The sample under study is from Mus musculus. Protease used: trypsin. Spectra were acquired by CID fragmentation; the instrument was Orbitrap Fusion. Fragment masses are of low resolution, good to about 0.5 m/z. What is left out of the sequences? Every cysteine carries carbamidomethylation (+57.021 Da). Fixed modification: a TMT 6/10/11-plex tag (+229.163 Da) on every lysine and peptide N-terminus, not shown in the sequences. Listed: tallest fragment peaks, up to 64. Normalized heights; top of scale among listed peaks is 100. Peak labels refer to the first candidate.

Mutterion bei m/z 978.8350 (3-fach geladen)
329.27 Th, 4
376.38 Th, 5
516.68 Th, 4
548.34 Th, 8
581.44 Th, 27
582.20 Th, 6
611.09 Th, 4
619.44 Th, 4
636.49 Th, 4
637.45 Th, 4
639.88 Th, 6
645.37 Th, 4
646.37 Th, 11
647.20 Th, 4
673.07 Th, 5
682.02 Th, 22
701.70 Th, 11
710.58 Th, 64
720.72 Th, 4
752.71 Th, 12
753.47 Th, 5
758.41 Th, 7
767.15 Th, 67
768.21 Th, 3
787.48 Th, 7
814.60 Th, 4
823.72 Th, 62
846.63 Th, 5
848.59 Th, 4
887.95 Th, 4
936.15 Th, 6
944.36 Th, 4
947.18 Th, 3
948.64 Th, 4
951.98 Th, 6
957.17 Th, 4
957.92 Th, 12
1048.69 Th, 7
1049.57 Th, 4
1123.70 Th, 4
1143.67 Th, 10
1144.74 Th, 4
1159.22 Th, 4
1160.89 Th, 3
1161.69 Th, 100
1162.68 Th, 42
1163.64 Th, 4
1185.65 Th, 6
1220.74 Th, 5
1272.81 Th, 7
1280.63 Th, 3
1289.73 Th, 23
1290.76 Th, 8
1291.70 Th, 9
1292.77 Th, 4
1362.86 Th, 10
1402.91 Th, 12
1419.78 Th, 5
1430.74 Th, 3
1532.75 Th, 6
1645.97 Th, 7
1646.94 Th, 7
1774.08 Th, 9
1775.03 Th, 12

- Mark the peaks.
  {"376.38": "y1", "548.34": "y3", "619.44": "y4", "848.59": "y6", "1161.69": "y9", "581.44": "y9²⁺", "1289.73": "y10", "1402.91": "y11", "944.36": "y17²⁺", "329.27": "b1", "846.63": "b6", "1048.69": "b8", "1220.74": "b10", "1291.70": "b11", "646.37": "b11²⁺", "1362.86": "b12", "682.02": "b12²⁺", "1419.78": "b13", "710.58": "b13²⁺", "1532.75": "b14", "767.15": "b14²⁺", "1645.97": "b15", "823.72": "b15²⁺", "1774.08": "b16", "936.15": "b17²⁺", "1272.81": "y10-NH3", "673.07": "b12-H2O²⁺", "701.70": "b13-H2O²⁺", "1143.67": "y9-H2O or y21-H2O²⁺", "1049.57": "b8 13C", "1162.68": "y9 13C", "1290.76": "y10 13C", "1292.77": "b11 13C", "1646.94": "b15 13C", "1775.03": "b16 13C"}

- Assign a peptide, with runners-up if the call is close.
  VSTNSQMAGDAAGLLQPSEQTAGDK
Match confidence: firm
Other possibilities: n/a

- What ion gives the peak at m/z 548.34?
  The peak at m/z 548.34 comes from y3, that is, the last 3 residues (GDK), charge 1+.

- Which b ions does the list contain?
  b1, b6, b8, b10, b11, b12, b13, b14, b15, b16 and b17.

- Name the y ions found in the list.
  y1, y3, y4, y6, y9, y10, y11 and y17.